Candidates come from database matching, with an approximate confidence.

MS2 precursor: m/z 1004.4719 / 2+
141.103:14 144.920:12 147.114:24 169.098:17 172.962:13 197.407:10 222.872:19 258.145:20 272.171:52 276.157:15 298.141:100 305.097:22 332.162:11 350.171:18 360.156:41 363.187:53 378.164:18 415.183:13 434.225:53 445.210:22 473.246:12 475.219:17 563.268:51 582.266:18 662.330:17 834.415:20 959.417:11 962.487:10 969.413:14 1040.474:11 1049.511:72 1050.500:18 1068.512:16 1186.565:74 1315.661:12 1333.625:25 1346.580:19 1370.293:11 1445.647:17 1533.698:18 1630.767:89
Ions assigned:
  298.141 int(PAE)
  1630.767 y15
  1186.565 y11
  1049.511 y10
  434.225 y4
  363.187 y3
  563.268 y5
  360.156 b3-H2O
  1333.625 y12
  147.114 y1
  445.210 int(PAEF)
  258.145 y2-H2O
  834.415 y8
  1346.580 b12
  378.164 b3
  1533.698 y14
  350.171 a3
  582.266 int(PAEFH)
  169.098 int(PA)
  475.219 b4
  1445.647 b13
  662.330 y6
  276.157 y2
  141.103 int(PA-CO)
  959.417 b8
  962.487 y9
First choice: (+27.99)-VSYPAEFHSQTAVEASEK
ID confidence: medium, 65%
Runners-up: VS(+27.99)YPAEFHSQTAVEASEK [very low, 10%]
Precursor neutral mass: 2006.929 Da

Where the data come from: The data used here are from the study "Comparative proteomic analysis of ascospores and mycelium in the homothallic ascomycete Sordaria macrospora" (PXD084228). The sample derives from Sordaria macrospora. Sample conditions: genotype: wild type; medium: SWG medium. Enzyme: trypsin. MS2 spectra: HCD, acquired on Q Exactive HF.